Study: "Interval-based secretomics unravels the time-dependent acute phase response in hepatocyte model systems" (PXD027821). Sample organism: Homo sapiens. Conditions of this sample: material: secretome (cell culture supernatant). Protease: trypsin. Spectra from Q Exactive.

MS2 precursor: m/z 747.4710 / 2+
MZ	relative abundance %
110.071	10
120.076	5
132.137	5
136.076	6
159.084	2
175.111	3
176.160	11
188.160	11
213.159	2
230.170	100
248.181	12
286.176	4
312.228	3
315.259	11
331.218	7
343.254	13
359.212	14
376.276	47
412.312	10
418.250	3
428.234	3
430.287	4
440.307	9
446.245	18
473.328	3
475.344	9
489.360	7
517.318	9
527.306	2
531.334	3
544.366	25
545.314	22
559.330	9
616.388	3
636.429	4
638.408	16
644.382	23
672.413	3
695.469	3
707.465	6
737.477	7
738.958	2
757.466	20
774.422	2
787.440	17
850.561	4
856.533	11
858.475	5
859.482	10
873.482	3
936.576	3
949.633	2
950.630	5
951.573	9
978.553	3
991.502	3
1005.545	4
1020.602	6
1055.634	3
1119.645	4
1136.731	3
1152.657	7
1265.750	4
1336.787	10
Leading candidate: [TMT6plex]-ESVVLVYVK[TMT6plex] 0.99
Modified residues: a TMT 6/10/11-plex tag on the N-terminus and a TMT 6/10/11-plex tag on K9
Formula: C65[13C]8H122N12[15N]2O18
Theoretical neutral mass: 1492.9271 Da
Share of listed intensity explained: 55%
Species: Homo sapiens
Measured neutral mass: 1492.927 Da
Order not shown by the fragments: none
Marked peaks: {"136.08": "imm. Y", "230.17": "intact tag", "286.18": "internal SVV", "312.23": "internal VVL", "331.22": "a1", "359.21": "b1", "376.28": "y1", "418.25": "a2", "428.23": "b2-H2O", "446.25": "b2", "475.34": "y2", "517.32": "a3", "527.31": "b3-H2O", "545.31": "b3", "616.39": "a4", "638.41": "y3", "644.38": "b4", "737.48": "y4", "738.96": "p-NH3++", "757.47": "b5", "850.56": "y5", "856.53": "b6", "949.63": "y6"}